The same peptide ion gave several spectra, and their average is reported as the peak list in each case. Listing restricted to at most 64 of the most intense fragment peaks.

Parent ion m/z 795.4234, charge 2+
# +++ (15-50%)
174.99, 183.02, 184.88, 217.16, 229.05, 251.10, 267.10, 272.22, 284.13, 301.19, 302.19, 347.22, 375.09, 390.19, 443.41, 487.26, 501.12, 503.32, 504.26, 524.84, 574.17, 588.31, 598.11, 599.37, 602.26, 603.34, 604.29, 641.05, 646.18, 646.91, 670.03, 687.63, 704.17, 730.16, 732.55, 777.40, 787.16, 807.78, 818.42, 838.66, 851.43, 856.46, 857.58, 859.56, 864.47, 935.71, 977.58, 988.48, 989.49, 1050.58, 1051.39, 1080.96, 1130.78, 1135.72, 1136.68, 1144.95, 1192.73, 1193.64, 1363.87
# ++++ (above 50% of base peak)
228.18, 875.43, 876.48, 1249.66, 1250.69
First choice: GAVLGGFLGNTVGGGTGR, firm, 99%
PTMs: none
Chemical formula: C68H112N22O22
Protein's organism: Escherichia coli
Order not shown by the fragments: G1-V3, N10-T11, G15-G17
Annotation:
* 174.99 = y1
* 228.18 = b3
* 390.19 = y4
* 487.26 = y6-NH3
* 504.26 = y6
* 602.26 = b7
* 603.34 = y7
* 818.42 = y9
* 875.43 = y10
* 988.48 = y11
* 1135.72 = y12
* 1136.68 = y12 isotope
* 1192.73 = y13
* 1249.66 = y14

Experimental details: Sampled organism(s): Escherichia coli. Fragmented using HCD. Low-resolution MS/MS; allow 0.5 m/z on fragment masses.